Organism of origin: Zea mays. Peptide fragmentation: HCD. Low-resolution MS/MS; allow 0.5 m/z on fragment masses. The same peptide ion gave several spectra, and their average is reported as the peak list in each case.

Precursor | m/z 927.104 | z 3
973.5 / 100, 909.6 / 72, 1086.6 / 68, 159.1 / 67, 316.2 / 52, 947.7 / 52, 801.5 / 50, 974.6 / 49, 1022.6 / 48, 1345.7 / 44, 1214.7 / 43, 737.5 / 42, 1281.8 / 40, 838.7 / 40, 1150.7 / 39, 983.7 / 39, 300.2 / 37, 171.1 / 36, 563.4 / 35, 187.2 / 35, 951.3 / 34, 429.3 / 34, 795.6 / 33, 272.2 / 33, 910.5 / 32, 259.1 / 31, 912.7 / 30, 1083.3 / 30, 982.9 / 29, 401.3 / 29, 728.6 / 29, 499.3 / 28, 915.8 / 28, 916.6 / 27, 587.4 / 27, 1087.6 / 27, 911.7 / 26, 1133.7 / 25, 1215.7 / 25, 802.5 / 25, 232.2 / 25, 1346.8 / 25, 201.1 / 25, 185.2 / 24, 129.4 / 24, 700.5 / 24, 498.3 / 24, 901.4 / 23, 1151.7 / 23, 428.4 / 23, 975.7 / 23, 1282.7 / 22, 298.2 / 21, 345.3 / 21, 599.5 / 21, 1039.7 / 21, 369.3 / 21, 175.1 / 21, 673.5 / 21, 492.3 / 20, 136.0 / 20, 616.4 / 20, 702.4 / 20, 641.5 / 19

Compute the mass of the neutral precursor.
By the relation M = (m/z − 1.00728) × 3, M is 2778.290 Da.

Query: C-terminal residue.
Arginine, written R.

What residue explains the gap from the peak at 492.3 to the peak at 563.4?
The two peaks differ by 71.1; this matches alanine (A), residue mass 71.0.

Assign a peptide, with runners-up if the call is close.
LGEEWSLAAFSGWMQLGDTHAM[Oxidation]LGR, 99%

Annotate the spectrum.
973.5 [y9], 1086.6 [y10], 159.1 [immonium W], 947.7 [y17(2+)], 801.5 [y7], 974.6 [y9 iso1], 1345.7 [y12], 1214.7 [y11], 838.7 [y15(2+)], 300.2 [b3], 171.1 [b2], 563.4 [y5], 429.3 [b4], 272.2 [a3], 1083.3 [y20(2+)], 982.9 [y18(2+)], 401.3 [a4 or y7(2+)], 1087.6 [y10 iso1], 1215.7 [y11 iso1], 802.5 [y7 iso1], 232.2 [y2], 1346.8 [y12 iso1], 700.5 [y6], 345.3 [y3], 1039.7 [y19(2+)], 175.1 [y1], 673.5 [y12(2+)], 492.3 [y4], 702.4 [b6]

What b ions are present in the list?
b2, b3, b4 and b6.

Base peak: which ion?
m/z 973.5 is labelled y9, which refers to the last 9 residues (GDTHAMLGR), charge 1+.

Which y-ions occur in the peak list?
y1, y2, y3, y4, y5, y6, y7, y9, y10, y11, y12, y15, y17, y18, y19 and y20.